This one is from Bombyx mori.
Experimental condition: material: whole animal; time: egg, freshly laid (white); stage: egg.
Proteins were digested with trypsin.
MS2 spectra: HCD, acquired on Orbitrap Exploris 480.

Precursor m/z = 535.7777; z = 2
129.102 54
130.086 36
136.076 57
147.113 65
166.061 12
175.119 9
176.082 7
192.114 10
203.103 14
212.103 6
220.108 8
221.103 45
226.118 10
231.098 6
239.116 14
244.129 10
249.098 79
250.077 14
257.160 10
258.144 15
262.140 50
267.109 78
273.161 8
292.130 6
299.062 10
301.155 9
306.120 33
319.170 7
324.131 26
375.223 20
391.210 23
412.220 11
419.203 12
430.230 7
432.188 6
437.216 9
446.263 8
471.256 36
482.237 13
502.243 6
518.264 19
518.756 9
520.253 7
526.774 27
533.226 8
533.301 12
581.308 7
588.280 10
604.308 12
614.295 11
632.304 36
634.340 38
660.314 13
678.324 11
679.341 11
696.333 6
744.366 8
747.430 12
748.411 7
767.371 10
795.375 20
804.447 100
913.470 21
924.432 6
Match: EHGITSALDK - 99%
Modifications: none
Monoisotopic mass: 1069.5404 Da
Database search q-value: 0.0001
Neutral mass: 1069.541 Da
Order not fixed by the main ion series: none
What each peak is: y1-H2O (129.102); y1-NH3 (130.086); y1 (147.113); a2 (239.116); y2-H2O (244.129); b2-H2O (249.098); y5-H2O++ (258.144); y2 (262.140); b2 (267.109); b3-H2O (306.120); b3 (324.131); y3 (375.223); b4-H2O (419.203); b4 (437.216); y4 (446.263); y9++ (471.256); b5-H2O (520.253); precursor-H2O++ (526.774); y5 (533.301); y6 (634.340); b7-H2O (678.324); b7 (696.333); y7 (747.430); y8 (804.447); b9 (924.432)